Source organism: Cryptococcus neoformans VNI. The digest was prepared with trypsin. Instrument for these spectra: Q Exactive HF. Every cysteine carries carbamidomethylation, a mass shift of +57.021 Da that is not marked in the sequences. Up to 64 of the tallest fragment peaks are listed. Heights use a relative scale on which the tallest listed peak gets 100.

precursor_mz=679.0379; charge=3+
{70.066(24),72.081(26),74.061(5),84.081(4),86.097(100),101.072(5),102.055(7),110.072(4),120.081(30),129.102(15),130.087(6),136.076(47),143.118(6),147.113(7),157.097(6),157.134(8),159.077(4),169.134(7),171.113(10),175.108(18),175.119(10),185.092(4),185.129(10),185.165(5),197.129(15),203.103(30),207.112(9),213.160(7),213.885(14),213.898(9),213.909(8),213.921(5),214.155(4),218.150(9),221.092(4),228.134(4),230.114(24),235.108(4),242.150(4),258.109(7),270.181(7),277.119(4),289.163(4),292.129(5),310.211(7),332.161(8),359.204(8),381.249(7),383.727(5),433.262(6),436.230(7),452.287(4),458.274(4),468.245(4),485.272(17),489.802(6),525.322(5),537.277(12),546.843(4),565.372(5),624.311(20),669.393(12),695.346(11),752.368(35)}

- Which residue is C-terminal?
  R (arginine).

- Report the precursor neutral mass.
  A neutral mass of 2034.092 Da follows from (m/z − 1.00728) × 3.

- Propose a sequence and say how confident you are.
  AIKENIPVLAAYGASTFNR - near certain

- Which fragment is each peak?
  70.066  imm P
72.081  imm V
74.061  imm T
84.081  imm K-NH3
86.097  imm L/I
102.055  imm E
120.081  imm F
136.076  imm Y
157.134  a2
159.077  AS internal
169.134  PV-CO internal
175.119  y1
185.129  b2
185.165  VL-CO internal
197.129  PV internal
207.112  AY-CO internal
213.160  VL internal
221.092  YG internal
228.134  NI internal
235.108  AY internal
289.163  y2
292.129  AYG internal
310.211  IPV internal
381.249  PVLA internal
383.727  b7²⁺
433.262  b8²⁺
436.230  y3
452.287  PVLAA internal
485.272  IKEN internal
489.802  b9²⁺
525.322  b10²⁺
537.277  y4
624.311  y5
669.393  b6
695.346  y6
752.368  y7

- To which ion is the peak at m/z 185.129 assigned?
  Ion b2 is the peak at m/z 185.129: the first 2 residues (AI), charge 1+.

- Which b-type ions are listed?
  b2, b6, b7, b8, b9 and b10.

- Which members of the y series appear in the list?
  y1, y2, y3, y4, y5, y6 and y7.

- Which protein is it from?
  ATP-dependent (S)-NAD(P)H-hydrate dehydratase (CNAG_05097, J9VIT7), residues 285 to 303.